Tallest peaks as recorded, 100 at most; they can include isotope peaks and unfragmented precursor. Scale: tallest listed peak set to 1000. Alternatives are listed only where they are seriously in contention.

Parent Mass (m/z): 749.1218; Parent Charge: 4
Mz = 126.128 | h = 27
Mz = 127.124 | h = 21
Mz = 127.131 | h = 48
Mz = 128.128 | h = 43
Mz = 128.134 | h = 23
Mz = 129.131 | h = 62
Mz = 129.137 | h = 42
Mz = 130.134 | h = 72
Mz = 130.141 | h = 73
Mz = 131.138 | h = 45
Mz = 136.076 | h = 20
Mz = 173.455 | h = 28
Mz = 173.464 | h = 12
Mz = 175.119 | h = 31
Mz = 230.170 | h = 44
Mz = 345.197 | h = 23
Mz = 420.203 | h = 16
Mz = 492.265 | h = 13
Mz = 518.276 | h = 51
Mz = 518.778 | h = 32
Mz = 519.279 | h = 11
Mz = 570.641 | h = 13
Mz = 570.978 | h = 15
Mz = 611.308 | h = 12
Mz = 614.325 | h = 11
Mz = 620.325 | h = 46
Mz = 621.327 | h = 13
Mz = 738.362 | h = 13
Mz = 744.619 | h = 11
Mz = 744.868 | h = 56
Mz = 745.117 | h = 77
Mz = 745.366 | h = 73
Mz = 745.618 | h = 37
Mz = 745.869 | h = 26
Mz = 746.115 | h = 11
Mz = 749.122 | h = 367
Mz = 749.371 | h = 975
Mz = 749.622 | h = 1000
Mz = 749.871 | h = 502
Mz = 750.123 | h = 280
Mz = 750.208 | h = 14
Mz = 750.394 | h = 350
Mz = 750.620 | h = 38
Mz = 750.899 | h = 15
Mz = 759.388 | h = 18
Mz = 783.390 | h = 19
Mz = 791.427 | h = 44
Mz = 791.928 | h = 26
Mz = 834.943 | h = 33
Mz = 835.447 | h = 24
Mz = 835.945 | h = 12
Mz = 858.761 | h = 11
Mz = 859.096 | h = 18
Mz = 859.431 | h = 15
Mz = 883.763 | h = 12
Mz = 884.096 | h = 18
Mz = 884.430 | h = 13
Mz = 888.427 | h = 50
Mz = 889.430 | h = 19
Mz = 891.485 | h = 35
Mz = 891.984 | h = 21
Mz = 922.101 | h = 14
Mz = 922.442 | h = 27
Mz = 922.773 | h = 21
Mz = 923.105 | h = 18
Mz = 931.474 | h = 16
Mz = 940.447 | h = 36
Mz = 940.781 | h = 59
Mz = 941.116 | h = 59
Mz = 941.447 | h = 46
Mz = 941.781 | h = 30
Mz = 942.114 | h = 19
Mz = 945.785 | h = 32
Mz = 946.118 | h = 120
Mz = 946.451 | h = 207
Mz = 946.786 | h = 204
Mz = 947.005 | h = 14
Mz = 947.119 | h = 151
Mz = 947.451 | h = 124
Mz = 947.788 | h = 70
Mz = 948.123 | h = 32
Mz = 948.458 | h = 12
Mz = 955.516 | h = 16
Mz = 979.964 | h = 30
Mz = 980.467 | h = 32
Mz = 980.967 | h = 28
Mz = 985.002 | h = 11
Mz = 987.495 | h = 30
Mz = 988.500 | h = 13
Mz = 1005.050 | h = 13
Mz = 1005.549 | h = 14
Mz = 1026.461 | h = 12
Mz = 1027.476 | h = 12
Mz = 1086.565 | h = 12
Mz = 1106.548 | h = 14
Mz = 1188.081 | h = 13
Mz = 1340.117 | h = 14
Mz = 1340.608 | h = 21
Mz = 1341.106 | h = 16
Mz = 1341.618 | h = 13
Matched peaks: 126.128 = reporter ion, 127.124 = reporter ion, 127.131 = reporter ion, 128.128 = reporter ion, 128.134 = reporter ion, 129.131 = reporter ion, 129.137 = reporter ion, 130.134 = reporter ion, 130.141 = reporter ion, 131.138 = reporter ion, 136.076 = Imm-Y, 175.119 = y(1), 230.170 = cleaved tag, 345.197 = b(1), 420.203 = y(3), 492.265 = b(2), 518.276 = y(6) 2+, 518.778 = y(6) 2+ isotope, 519.279 = y(6) 2+ 2nd isotope, 570.641 = y(10) 3+, 570.978 = y(10) 3+ isotope, 611.308 = y(8) 2+, 620.325 = b(3), 621.327 = b(3) isotope, 744.619 = prec-H2O 4+, 744.868 = prec-NH3 4+, 745.117 = prec-NH3 4+ isotope, 745.366 = prec-NH3 4+ 2nd isotope, 745.618 = prec-NH3 4+ 3rd isotope, 749.122 = prec 4+, 749.371 = prec 4+ isotope, 749.622 = prec 4+ 2nd isotope, 749.871 = prec 4+ 3rd isotope, 783.390 = b(4), 858.761 = b(15) 3+, 859.096 = b(15) 3+ isotope, 859.431 = b(15) 3+ 2nd isotope, 883.763 = y(17) 3+, 884.096 = y(17) 3+ isotope, 884.430 = y(17) 3+ 2nd isotope, 922.442 = b(11) 2+, 940.447 = b(17) 3+, 940.781 = b(17) 3+ isotope, 941.116 = b(17) 3+ 2nd isotope, 941.447 = b(17) 3+ 3rd isotope, 979.964 = b(12) 2+, 980.467 = b(12) 2+ isotope, 980.967 = b(12) 2+ 2nd isotope, 1026.461 = b(6)
Candidate: (+229.16)-DFQYNEEEMK(+229.16)ADK(+229.16)EEMNR (confidence 0.99)
PTMs: a TMT 6/10/11-plex tag on the N-terminus, a TMT 6/10/11-plex tag on K10 and a TMT 6/10/11-plex tag on K13
Chemical formula: C119[13C]12H204N29[15N]3O43S2
Error: +2.2 ppm
Explained intensity: 65%
Cleavages seen: 11 of 17
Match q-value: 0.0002
Protein: V-type proton ATPase subunit C 1 (ATP6V1C1, P21283)
Position in protein: 250-267
Organism: Homo sapiens
Precursor neutral mass: 2992.458 Da
Stretches of unproven order: N5-E6, M9-K10, K13-E15, M16-N17

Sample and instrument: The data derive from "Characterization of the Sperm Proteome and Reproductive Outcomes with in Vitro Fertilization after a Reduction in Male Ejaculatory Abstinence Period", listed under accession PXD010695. Sampled organism(s): Homo sapiens. Conditions of this sample: material: sperm from semen; clinical group: normal. Enzymatic digestion was performed using trypsin. Instrument: Orbitrap Fusion (fragmentation by HCD).